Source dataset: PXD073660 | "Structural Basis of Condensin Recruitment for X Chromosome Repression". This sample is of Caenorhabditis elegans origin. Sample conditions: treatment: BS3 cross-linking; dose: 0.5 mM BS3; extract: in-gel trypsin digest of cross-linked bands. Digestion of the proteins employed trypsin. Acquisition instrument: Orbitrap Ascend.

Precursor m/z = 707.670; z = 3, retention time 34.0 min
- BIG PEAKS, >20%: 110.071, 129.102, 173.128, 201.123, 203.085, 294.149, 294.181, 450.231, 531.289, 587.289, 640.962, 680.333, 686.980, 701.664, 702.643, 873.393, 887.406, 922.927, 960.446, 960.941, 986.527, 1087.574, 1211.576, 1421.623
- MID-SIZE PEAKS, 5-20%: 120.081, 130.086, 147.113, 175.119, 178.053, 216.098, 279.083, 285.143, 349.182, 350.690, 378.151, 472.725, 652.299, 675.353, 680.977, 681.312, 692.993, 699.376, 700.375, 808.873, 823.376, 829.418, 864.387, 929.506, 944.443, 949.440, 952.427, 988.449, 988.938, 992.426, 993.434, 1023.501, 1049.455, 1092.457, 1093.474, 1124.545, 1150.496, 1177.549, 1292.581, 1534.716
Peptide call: TVFQSRDDIN[+0.9840]DEIHTSSR (very high, 98%)
Modified residues: deamidation on N10 | Chemical formula: C87H137N27O35 | Monoisotopic mass: 2119.9770 Da | Share of listed intensity explained: 48% | Bond coverage: 11 of 17 | Protein: Condensin complex subunit capg-1 (capg-1, G5EFJ4) | Location: 92-109 | Organism: Caenorhabditis elegans | Measured neutral mass: 2119.988 Da | Order not fixed by the main ion series: T1-V2, S5-D8, I9-N10
Interpreted peaks: 110.071 is imm H, 120.081 is imm F, 173.128 is a2, 175.119 is y1, 201.123 is b2, 216.098 is internal QS, 285.143 is y5-H2O++, 294.149 is y5++, 349.182 is y3, 350.690 is y6++, 450.231 is y4, 472.725 is y8++, 587.289 is y5, 640.962 is y16+++, 700.375 is y6, 701.664 is parent-H2O+++, 823.376 is y14++, 829.418 is y7, 887.406 is y15++, 944.443 is y8, 949.440 is b8, 952.427 is y16-NH3++, 960.941 is y16++, 1177.549 is b10, 1292.581 is b11, 1421.623 is b12, 1534.716 is b13